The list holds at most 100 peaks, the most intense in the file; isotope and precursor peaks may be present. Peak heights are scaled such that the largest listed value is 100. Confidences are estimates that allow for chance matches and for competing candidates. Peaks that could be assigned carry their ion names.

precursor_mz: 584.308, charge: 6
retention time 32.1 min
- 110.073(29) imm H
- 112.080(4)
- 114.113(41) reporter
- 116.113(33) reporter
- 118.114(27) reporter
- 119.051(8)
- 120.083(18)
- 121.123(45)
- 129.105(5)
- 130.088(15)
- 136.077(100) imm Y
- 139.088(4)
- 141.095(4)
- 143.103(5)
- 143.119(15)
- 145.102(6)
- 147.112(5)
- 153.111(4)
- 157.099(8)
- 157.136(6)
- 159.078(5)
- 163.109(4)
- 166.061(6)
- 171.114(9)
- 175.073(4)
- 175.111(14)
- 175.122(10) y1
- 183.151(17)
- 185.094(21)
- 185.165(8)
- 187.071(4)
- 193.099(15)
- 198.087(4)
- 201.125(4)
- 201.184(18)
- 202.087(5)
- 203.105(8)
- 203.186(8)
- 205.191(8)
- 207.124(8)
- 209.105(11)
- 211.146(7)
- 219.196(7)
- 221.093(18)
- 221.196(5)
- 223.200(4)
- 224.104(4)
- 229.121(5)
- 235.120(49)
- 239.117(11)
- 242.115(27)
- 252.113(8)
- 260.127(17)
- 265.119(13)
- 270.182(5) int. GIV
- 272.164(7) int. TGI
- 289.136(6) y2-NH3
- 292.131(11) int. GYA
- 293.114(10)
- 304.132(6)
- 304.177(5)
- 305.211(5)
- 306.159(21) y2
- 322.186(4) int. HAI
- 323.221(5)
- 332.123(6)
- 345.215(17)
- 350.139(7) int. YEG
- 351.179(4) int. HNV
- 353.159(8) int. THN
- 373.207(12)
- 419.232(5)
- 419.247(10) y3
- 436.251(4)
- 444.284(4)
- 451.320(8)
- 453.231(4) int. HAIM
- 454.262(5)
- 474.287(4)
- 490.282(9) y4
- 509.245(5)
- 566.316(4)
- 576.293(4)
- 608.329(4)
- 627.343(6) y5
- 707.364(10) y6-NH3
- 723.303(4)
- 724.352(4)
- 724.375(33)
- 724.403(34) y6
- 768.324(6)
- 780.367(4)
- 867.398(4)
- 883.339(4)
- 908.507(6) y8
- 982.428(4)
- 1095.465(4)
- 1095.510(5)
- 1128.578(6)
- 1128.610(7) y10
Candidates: {"(itraq8)-TTGIVLDSGDGVTHNVPIYEGYALPHAIMR": "90%"}
PTMs: an iTRAQ 8-plex tag on the N-terminus | Elemental formula: C149[13C]7H246N41[15N]O47S | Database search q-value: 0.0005 | Measured neutral mass: 3499.804 Da | Residues the ladder does not order: T1-E20, G21-Y22, A23-L24

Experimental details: The sample analysed here came from Felis catus. Conditions of this sample: time: 7 days post-infection. Peptides were generated by digestion with trypsin. The peptides were measured on TripleTOF 5600.